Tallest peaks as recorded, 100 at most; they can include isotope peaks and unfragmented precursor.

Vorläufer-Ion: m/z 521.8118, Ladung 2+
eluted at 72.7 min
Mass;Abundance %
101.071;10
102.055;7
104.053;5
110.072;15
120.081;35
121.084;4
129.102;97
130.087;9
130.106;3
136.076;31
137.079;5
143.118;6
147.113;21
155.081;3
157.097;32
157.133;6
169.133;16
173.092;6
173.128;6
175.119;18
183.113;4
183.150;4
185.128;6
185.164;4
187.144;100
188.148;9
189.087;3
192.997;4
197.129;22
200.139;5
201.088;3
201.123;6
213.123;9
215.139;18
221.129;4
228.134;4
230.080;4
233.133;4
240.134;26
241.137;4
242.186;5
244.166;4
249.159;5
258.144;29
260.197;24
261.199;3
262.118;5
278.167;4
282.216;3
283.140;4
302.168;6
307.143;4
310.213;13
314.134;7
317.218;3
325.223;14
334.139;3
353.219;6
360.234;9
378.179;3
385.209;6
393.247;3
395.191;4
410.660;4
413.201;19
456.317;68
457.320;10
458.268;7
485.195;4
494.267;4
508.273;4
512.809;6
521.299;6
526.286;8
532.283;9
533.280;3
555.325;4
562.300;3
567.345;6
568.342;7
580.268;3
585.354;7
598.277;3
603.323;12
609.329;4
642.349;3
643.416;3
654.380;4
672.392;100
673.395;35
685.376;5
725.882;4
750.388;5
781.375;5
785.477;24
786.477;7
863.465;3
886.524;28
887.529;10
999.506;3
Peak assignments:
| m/z | ion |
|---|---|
| 672.392 | y6 |
| 187.144 | int(TI-CO) |
| 129.102 | a2 |
| 456.317 | y4 |
| 673.395 | y6 M+1 |
| 157.097 | b2 |
| 258.144 | b3 |
| 886.524 | y8 |
| 240.134 | b3-H2O |
| 785.477 | y7 |
| 260.197 | y2 |
| 197.129 | int(PV) |
| 147.113 | y1 |
| 413.201 | int(SEPV) |
| 215.139 | int(TI) |
| 169.133 | int(PV-CO) |
| 310.213 | int(PVI) |
| 887.529 | y8 M+1 |
| 457.320 | y4 M+1 |
| 188.148 | int(TI-CO) M+1 |
| 130.087 | y1-NH3 |
| 314.134 | int(SEP) |
| 786.477 | y7 M+1 |
| 102.055 | imm(E) |
| 585.354 | y5 |
| 201.123 | int(VT) |
| 512.809 | precursor-H2O^2 |
| 353.219 | b4-H2O |
| 173.128 | int(VT-CO) |
| 567.345 | y5-H2O |
| 242.186 | y2-H2O |
| 241.137 | b3-H2O M+1 |
| 183.113 | int(VT-H2O) |
| 654.380 | y6-H2O |
| 130.106 | a2 M+1 |
| 261.199 | y2 M+1 |
ID: GVTISEPVIK
Match confidence: 0.99
Modifications: none
Elemental formula: C47H83N11O15
Calculated monoisotopic mass: 1041.6070 Da
Bond coverage: 7 of 9
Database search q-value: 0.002
Neutral mass: 1041.609 Da
Peptide ends: one end was not made by the enzyme
Residues whose order the peaks leave open: G1-V2, P7-V8

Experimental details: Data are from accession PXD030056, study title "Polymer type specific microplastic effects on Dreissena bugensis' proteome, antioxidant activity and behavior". Organism: Dreissena rostriformis bugensis. Experimental condition: material: digestive gland. Protease for the digest: trypsin. Which instrument? Q Exactive HF-X.